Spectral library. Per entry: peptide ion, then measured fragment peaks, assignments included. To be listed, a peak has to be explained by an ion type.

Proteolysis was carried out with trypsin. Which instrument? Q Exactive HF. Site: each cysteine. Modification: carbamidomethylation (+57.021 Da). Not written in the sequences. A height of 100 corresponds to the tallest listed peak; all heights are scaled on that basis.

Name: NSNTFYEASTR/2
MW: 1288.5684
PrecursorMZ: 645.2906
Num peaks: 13
120.081 26 immonium F
136.075 38 immonium Y
158.091 13 y1-NH3
174.087 30 a2
175.118 44 y1
185.055 23 b2-NH3
202.082 48 b2
276.169 12 y2
434.234 68 y4
563.276 35 y5
726.341 100 y6
873.401 61 y7
974.459 46 y8
Certainty: 0.99

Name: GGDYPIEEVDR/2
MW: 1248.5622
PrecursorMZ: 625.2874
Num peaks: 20
136.076 100 immonium Y
158.093 9 y1-NH3
175.119 41 y1
183.149 23 int PI-CO
211.144 7 int PI
230.077 28 b3
259.092 2 int EE
273.120 5 y2-NH3
290.146 3 y2
340.188 4 int PIE
372.191 5 y3-NH3
389.214 7 y3
429.219 3 y7²⁺
469.228 6 int PIEE
518.257 11 y4
629.286 3 y5-H2O
647.300 28 y5
760.384 17 y6
840.417 3 y7-NH3
857.436 63 y7
Certainty: 0.99